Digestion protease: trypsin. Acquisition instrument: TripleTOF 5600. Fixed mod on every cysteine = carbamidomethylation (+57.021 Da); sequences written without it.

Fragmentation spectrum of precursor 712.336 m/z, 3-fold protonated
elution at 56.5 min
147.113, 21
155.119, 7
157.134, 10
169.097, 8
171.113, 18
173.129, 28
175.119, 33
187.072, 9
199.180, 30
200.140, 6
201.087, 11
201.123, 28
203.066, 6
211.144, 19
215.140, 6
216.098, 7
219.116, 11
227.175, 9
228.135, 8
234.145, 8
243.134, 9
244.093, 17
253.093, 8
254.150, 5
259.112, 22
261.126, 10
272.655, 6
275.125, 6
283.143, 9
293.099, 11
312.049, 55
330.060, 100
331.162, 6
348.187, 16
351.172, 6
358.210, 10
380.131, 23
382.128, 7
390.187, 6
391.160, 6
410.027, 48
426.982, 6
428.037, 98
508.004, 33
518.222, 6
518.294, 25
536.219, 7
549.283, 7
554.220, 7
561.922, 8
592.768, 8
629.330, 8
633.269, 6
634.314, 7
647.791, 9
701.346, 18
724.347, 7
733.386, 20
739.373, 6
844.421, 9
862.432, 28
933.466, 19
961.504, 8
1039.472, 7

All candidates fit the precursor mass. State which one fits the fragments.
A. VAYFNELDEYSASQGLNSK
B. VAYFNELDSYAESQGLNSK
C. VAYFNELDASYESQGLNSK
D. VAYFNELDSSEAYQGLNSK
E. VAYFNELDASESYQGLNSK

Candidate B, VAYFNELDSYAESQGLNSK. For the b and y ions, the match counts are 6 for A, 9 for B, 7 for C, 6 for D and 5 for E.

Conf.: very strong
Assigned peaks:
m/z 147.11: y1
m/z 171.11: b2
m/z 234.15: y2
m/z 331.16: y3-NH3
m/z 348.19: y3
m/z 518.29: y5
m/z 629.33: y6-NH3
m/z 733.39: y7
m/z 844.42: y8-H2O
m/z 862.43: y8
m/z 933.47: y9
m/z 1039.47: b9